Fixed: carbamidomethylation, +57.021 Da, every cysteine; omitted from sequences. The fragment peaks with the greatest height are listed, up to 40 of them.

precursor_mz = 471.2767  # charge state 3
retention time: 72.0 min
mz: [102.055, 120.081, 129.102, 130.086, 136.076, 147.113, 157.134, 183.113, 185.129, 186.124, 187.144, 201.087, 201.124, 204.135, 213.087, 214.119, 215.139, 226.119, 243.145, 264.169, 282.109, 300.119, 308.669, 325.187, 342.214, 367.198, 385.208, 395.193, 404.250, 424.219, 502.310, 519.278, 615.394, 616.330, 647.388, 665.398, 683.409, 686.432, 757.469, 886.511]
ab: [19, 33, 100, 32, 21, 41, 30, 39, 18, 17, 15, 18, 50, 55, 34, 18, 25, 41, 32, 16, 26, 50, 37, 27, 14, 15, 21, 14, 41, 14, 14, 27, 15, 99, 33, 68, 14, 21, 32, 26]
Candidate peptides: {"EVVNKLIPDSIGK": "confident"}
Formula: C63H110N16O20
Explained intensity: 62%
Bonds covered: 6 of 12
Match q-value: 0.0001
Observed mass: 1410.808 Da
Residues the ladder does not order: E1-L6, S10-I11
Peak annotations: y1 +K = 147.113 | y2 +G = 204.135 | y4 +SI = 404.250 | y5 +D = 519.278 | y6 +P = 616.330 | y6^2 = 308.669 | b6 = 683.409 | y1-H2O = 129.102 | y1-NH3 = 130.086 | y2-H2O = 186.124 | b4-H2O = 424.219 | b6-H2O = 665.398 | a1 = 102.055 | a2 = 201.124 | int. PD = 213.087 | int. VN = 214.119 | int. NK = 243.145 | int. PDS-H2O = 282.109 | int. PDS = 300.119 | int. VNK = 342.214

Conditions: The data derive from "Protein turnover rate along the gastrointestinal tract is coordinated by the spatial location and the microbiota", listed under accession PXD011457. Sample source (organism): Mus musculus. Recorded for this sample: fraction: SAX fraction pH 11. The digestion used trypsin. The data were collected using HCD fragmentation.